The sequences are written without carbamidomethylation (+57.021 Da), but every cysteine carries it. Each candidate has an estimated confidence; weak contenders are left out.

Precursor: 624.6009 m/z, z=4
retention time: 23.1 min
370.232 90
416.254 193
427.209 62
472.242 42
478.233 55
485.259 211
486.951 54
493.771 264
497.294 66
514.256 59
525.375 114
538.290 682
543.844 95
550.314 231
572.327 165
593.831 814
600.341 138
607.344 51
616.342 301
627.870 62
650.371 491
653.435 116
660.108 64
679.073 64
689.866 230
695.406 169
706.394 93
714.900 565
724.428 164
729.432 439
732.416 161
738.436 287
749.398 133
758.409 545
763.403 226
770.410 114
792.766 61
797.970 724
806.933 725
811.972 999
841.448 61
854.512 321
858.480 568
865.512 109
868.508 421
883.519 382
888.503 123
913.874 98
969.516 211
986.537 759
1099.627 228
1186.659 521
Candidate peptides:
#1 AVLKIGATEPSELSIQENAKGLAR (firm, 99%)
PTMs: none
Molecular formula: C108H187N31O36
Monoisotopic mass: 2494.3755 Da
Share of listed intensity explained: 60%
Bonds covered: 12 of 23
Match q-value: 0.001
Source protein: Fructose-bisphosphate aldolase 5, cytosolic (FBA5, O65581)
Position in protein: 145-168
Organism: Arabidopsis thaliana
Stretches of unproven order: A1-I5, G6-A7, T8-E9, N18-K20, G21-R24
Annotated peaks: 416.254 -> y4 | 485.259 -> y9-NH3++ | 493.771 -> y9++ | 525.375 -> b5 | 538.290 -> y15+++ | 550.314 -> y10++ | 593.831 -> y11++ | 650.371 -> y12++ | 653.435 -> b7 | 714.900 -> y13++ | 729.432 -> y7 | 749.398 -> y14-H2O++ | 758.409 -> y14++ | 806.933 -> y15++ | 841.448 -> y8-NH3 | 858.480 -> y8 | 865.512 -> b9-H2O | 883.519 -> b9 | 969.516 -> y9-NH3 | 986.537 -> y9 | 1099.627 -> y10 | 1186.659 -> y11

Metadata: Origin (species): Arabidopsis thaliana. Sample details: material: rosette leaf, StrepTactin affinity eluate. Digested with trypsin. The mass spectrometer was Q Exactive.